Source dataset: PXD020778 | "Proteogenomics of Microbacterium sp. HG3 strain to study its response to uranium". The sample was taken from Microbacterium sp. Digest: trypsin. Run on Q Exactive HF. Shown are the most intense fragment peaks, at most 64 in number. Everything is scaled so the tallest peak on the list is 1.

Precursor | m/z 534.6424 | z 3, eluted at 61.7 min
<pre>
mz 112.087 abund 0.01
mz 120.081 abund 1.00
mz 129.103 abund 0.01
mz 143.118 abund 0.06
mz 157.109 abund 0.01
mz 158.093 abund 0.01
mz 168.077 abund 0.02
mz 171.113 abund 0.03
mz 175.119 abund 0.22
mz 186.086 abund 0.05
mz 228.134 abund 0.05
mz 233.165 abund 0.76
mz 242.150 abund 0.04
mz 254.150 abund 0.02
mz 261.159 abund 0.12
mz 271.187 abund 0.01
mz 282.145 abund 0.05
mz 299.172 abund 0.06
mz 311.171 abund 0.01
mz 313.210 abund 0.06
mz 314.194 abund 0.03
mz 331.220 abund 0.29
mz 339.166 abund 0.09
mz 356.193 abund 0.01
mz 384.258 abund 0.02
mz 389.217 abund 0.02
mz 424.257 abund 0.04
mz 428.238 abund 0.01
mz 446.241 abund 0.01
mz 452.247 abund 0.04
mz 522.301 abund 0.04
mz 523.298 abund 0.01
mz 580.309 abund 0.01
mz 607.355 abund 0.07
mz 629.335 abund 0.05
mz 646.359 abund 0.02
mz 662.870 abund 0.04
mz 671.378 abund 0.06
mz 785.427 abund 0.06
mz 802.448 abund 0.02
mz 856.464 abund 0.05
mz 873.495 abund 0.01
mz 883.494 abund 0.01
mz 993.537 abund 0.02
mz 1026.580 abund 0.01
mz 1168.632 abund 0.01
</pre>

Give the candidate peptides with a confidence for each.
FIQGLGLAGVTVDRR [secure, 99%]

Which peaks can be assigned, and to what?
R-NH3 immonium 112.09, F immonium 120.08, int(GL-CO) 143.12, y1-H2O 157.11, y1-NH3 158.09, int(GL) 171.11, y1 175.12, int(QG) 186.09, int(GLG) 228.13, a2 233.17, int(IQ) 242.15, b2 261.16, int(IQG) 299.17, y2-H2O 313.21, y2-NH3 314.19, y2 331.22, int(QGLG) 356.19, b3 389.22, y3-H2O 428.24, b4 446.24, y10^2 522.30, y12^2 607.36, y5-NH3 629.34, y5 646.36, y13-NH3^2 662.87, y13^2 671.38, y7-NH3 785.43, y7 802.45, y8-NH3 856.46, y8 873.50, y10-NH3 1026.58